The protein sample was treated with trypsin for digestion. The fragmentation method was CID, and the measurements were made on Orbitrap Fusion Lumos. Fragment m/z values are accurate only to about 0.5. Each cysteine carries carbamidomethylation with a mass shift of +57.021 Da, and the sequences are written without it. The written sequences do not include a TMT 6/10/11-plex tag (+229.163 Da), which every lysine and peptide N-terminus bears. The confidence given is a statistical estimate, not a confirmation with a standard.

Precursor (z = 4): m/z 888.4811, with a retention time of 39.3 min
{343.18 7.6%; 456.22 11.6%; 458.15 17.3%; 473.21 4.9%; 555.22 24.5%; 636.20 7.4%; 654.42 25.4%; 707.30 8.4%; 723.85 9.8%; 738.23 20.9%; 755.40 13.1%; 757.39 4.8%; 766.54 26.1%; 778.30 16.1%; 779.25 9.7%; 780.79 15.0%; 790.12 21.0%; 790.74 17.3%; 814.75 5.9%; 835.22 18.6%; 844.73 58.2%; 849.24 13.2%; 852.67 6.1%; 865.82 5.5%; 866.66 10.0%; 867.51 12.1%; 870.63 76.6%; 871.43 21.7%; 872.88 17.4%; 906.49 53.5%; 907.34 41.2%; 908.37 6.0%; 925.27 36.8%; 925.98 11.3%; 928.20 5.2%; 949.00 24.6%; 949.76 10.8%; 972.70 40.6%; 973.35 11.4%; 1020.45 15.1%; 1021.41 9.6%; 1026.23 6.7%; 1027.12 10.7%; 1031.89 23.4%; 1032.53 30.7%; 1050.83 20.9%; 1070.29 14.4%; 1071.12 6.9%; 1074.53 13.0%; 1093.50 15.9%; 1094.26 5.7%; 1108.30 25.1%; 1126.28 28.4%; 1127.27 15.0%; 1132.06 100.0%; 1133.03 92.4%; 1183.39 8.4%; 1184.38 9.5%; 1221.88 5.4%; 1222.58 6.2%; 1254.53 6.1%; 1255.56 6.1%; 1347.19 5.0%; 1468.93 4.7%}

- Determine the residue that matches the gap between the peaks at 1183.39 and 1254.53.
  Gap 71.14: alanine (A), residue mass 71.04.

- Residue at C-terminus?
  Arginine, R.

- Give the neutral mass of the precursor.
  3549.895 Da, i.e. (m/z − 1.00728) × 4.

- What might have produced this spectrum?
  #1 LDGALCSYTEKDKQAYLEAAYAAGVR	99%

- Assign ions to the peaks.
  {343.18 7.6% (b1); 456.22 11.6% (y5-NH3); 458.15 17.3% (b2); 473.21 4.9% (y5); 555.22 24.5% (?); 636.20 7.4% (y6); 654.42 25.4% (?); 707.30 8.4% (y7); 723.85 9.8% (b13+++); 738.23 20.9% (y16+++); 755.40 13.1% (?); 757.39 4.8% (?); 766.54 26.1% (b14+++); 778.30 16.1% (y8); 779.25 9.7% (y8 13C); 780.79 15.0% (?); 790.12 21.0% (b15+++); 790.74 17.3% (?); 814.75 5.9% (y18+++); 835.22 18.6% (?); 844.73 58.2% (b16+++); 849.24 13.2% (b11++); 852.67 6.1% (?); 865.82 5.5% (?); 866.66 10.0% (?); 867.51 12.1% (?); 870.63 76.6% (y14++); 871.43 21.7% (?); 872.88 17.4% (?); 906.49 53.5% (b12++); 907.34 41.2% (?); 908.37 6.0% (?); 925.27 36.8% (b18+++); 925.98 11.3% (?); 928.20 5.2% (?); 949.00 24.6% (b19+++); 949.76 10.8% (?); 972.70 40.6% (b20+++); 973.35 11.4% (?); 1020.45 15.1% (y10); 1021.41 9.6% (y10 13C); 1026.23 6.7% (?); 1027.12 10.7% (b21+++); 1031.89 23.4% (y24+++); 1032.53 30.7% (?); 1050.83 20.9% (b22+++); 1070.29 14.4% (y25+++); 1071.12 6.9% (?); 1074.53 13.0% (b23+++); 1093.50 15.9% (b24+++); 1094.26 5.7% (?); 1108.30 25.1% (?); 1126.28 28.4% (b25+++); 1127.27 15.0% (?); 1132.06 100.0% (?); 1133.03 92.4% (?); 1183.39 8.4% (y11); 1184.38 9.5% (b15++); 1221.88 5.4% (y18++); 1222.58 6.2% (?); 1254.53 6.1% (y12); 1255.56 6.1% (?); 1347.19 5.0% (y20++); 1468.93 4.7% (?)}

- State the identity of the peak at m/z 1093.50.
  You are looking at b24+++ at m/z 1093.50, which corresponds to the first 24 residues (LDGALCSYTEKDKQAYLEAAYAAG), charge 3+.

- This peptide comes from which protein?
  Uridine phosphorylase 1 (UPP1, Q16831), residues 220 to 245.